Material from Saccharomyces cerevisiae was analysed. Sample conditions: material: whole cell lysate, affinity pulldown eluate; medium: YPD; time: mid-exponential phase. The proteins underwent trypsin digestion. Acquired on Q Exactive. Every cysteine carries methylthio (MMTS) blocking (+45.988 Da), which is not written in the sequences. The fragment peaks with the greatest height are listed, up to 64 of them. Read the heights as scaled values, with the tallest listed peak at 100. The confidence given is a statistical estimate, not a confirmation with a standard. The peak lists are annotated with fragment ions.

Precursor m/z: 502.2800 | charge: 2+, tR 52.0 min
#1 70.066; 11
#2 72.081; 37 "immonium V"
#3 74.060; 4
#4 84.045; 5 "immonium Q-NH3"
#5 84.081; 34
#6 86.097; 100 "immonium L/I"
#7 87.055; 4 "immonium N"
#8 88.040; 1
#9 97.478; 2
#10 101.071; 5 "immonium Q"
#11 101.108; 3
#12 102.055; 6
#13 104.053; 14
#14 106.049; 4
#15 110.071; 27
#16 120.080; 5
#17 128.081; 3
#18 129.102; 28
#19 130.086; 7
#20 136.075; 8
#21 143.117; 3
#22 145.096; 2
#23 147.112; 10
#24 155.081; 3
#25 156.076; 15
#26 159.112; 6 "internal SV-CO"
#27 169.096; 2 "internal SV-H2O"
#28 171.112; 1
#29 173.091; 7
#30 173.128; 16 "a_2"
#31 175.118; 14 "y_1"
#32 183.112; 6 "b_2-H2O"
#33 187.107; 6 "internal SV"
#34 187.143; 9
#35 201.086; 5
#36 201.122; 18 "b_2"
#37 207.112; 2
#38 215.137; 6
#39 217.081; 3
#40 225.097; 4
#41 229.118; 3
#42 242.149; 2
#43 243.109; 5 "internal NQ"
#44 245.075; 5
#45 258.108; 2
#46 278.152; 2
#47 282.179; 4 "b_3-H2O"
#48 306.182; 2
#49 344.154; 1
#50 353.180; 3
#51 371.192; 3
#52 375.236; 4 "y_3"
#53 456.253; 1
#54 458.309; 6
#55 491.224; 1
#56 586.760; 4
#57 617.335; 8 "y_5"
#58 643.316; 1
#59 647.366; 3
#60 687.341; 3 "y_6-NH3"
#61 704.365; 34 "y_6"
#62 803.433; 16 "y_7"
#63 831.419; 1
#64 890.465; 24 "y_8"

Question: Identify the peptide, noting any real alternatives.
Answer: ISVSNQSIR - very high

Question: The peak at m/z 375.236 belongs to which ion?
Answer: The ion at m/z 375.236 is y_3, corresponding to the last 3 residues (SIR), charge 1+.

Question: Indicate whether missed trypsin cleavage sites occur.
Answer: Missed sites: 0.

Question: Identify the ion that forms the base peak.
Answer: m/z 86.097 is assigned as immonium L/I, that is, the immonium ion of leucine or isoleucine.

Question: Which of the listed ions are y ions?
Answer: y1, y3, y5, y6, y7 and y8.